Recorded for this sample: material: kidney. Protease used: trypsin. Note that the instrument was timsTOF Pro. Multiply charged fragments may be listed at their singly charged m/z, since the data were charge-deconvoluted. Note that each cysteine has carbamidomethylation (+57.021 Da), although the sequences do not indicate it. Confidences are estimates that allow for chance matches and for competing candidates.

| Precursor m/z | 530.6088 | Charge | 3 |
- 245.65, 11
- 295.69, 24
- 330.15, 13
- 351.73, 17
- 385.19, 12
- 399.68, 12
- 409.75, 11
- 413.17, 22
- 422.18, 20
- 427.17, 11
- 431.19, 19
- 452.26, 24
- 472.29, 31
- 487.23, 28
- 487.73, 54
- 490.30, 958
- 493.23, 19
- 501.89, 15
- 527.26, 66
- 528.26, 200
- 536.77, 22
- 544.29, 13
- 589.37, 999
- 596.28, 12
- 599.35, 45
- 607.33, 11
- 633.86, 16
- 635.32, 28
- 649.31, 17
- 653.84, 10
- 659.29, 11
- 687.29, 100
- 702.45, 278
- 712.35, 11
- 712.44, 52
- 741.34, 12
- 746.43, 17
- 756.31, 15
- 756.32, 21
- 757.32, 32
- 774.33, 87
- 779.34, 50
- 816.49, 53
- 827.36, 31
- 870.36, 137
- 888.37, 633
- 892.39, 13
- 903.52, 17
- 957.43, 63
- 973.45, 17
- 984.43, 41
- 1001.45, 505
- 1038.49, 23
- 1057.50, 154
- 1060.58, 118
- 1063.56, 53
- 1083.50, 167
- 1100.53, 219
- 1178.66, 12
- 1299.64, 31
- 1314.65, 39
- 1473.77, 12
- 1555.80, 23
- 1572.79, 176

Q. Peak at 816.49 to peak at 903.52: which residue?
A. A difference of 87.03 is observed; it matches serine (S), residue mass 87.03.

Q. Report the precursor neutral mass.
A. A neutral mass of 1588.805 Da follows from (m/z − 1.00728) × 3.

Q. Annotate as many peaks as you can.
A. y3 2+ = 245.65, y5 2+ = 351.73, y7 2+ = 452.26, y3-H2O = 472.29, y3 = 490.30, b4 = 527.26, y4 = 589.37, b10-NH3 2+ = 649.31, a5 = 659.29, b5 = 687.29, y5 = 702.45, b6-H2O = 756.31, b6 = 774.33, y6 = 816.49, b7-H2O = 870.36, b7 = 888.37, y7 = 903.52, a8 = 973.45, b8-NH3 = 984.43, b8 = 1001.45, y8 = 1063.56, b9-NH3 = 1083.50, b9 = 1100.53, b10 = 1314.65

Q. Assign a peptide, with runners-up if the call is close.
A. FHEICSNLVK[hydroxyisobutyryl]TR
Posterior probability: 90%
Runners-up: none close

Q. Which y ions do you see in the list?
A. y3, y4, y5, y6, y7 and y8.

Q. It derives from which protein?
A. ADP-ribosylation factor-like protein 6-interacting protein 1 (Arl6ip1, Q9JKW0), residues 105 to 116.

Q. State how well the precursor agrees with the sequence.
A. The calculated m/z equals 530.6083; accordingly, the error equals +0.9 ppm.

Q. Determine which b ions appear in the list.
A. b4, b5, b6, b7, b8, b9 and b10.